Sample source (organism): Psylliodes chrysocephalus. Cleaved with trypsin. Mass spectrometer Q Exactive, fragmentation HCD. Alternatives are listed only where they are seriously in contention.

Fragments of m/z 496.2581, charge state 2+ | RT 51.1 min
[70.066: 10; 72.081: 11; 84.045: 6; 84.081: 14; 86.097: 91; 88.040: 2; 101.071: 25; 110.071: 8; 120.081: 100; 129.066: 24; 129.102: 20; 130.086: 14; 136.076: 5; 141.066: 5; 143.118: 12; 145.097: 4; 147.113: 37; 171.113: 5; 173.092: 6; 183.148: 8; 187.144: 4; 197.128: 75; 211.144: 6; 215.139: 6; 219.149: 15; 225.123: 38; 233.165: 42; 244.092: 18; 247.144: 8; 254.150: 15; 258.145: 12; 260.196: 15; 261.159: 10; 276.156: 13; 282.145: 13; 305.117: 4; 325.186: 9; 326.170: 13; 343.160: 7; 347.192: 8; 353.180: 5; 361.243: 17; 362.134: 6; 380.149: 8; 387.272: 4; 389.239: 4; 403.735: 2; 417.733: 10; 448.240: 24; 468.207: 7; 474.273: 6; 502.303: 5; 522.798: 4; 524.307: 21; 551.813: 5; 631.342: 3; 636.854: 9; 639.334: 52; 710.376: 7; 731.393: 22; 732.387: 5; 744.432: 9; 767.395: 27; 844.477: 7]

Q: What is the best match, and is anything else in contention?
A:
1) [-17.0265]-QLGADYTLK 99%

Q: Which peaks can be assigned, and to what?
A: 84.045 is a1 | 84.081 is imm K-NH3 | 86.097 is imm L/I | 88.040 is imm D | 101.071 is imm Q | 129.066 is internal GA | 129.102 is y1-H2O | 130.086 is y1-NH3 | 136.076 is imm Y | 143.118 is internal LG-CO | 147.113 is y1 | 171.113 is internal LG | 187.144 is internal TL-CO | 197.128 is a2 | 215.139 is internal TL | 225.123 is b2 | 244.092 is internal GAD | 254.150 is a3 | 260.196 is y2 | 282.145 is b3 | 325.186 is a4 | 353.180 is b4 | 361.243 is y3 | 468.207 is b5 | 524.307 is y4 | 639.334 is y5 | 710.376 is y6 | 767.395 is y7

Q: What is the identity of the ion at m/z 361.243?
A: Ion y3 is the peak at m/z 361.243: the last 3 residues (TLK), charge 1+.

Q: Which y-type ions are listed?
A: y1, y2, y3, y4, y5, y6 and y7.

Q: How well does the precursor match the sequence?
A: The error is -0.6 ppm relative to the theoretical m/z of 496.2584.

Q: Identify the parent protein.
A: Sorbitol dehydrogenase (PSYICH_LOCUS7448, A0A9P0CUC1), residues 213 to 221; number of other genes with the same peptide: 1.